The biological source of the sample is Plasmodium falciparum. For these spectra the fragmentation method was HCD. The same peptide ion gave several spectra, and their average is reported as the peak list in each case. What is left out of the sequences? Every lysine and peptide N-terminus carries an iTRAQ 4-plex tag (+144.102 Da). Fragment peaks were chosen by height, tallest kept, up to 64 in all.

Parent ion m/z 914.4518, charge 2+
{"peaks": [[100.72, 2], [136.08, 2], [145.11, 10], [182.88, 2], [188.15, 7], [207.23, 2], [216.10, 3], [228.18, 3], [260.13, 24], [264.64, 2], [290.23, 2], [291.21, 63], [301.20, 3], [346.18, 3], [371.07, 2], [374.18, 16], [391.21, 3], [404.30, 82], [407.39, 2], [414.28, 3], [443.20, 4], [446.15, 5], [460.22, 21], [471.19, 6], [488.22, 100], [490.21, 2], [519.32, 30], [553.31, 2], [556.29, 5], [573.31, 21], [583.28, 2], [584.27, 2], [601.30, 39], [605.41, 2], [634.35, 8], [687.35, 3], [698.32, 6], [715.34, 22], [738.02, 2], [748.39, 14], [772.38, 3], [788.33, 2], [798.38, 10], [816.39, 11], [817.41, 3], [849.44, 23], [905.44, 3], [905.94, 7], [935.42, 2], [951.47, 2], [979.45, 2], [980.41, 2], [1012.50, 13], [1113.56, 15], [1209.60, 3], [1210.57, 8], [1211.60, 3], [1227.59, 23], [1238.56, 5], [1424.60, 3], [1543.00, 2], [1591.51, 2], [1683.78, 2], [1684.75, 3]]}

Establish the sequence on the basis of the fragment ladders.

Precursor (2+) at m/z 914.4518: neutral mass 1826.889 Da.

Start at 19.018 (water plus a proton) and follow the y series from the C-terminus:
y1 291.21: +272.19 = K(+144.10)
y2 404.30: +113.09 = L/I
y3 519.32: +115.02 = D
y4 634.35: +115.03 = D
y5 748.39: +114.04 = N
y6 849.44: +101.05 = T
y7 1012.50: +163.06 = Y
y8 1113.56: +101.06 = T
y9 1227.59: +114.03 = N
Last y ion to MH+: 600.31 = a stretch of undetermined residues

b ladder (N-terminus first), start = proton (1.007):
b1 260.13: +259.12 = D with the terminal +144.10
b2 374.18: +114.05 = N
b3 488.22: +114.04 = N
b4 601.30: +113.08 = L/I
b5 715.34: +114.04 = N
b6 816.39: +101.05 = T
b7 979.45: +163.06 = Y
b? 1424.60: +445.15 = a stretch of undetermined residues
From the final b ion to the full peptide (MH+, water subtracted): 385.29 = perhaps K(+144.10) + L/I (order unknown)

With a calculated mass of 1826.889 Da, DNNINTYTNDDIK is the matched peptide. Note that the steps do not separate L from I.

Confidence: 0.99
Interpreted peaks: 136.08 = Imm-Y, 145.11 = cleaved tag, 216.10 = int. NT, 260.13 = b1, 291.21 = y1, 346.18 = a2, 374.18 = b2, 404.30 = y2, 446.15 = int. TNDD, 460.22 = a3, 471.19 = b3-NH3, 488.22 = b3, 519.32 = y3, 573.31 = a4, 583.28 = b4-H2O, 584.27 = b4-NH3, 601.30 = b4, 634.35 = y4, 687.35 = a5, 698.32 = b5-NH3, 715.34 = b5, 748.39 = y5, 798.38 = b6-H2O, 816.39 = b6, 817.41 = b6+i, 849.44 = y6, 905.44 = precursor-H2O(2+), 905.94 = precursor-NH3(2+), 979.45 = b7, 1012.50 = y7, 1113.56 = y8, 1210.57 = y9-NH3, 1227.59 = y9, 1424.60 = b11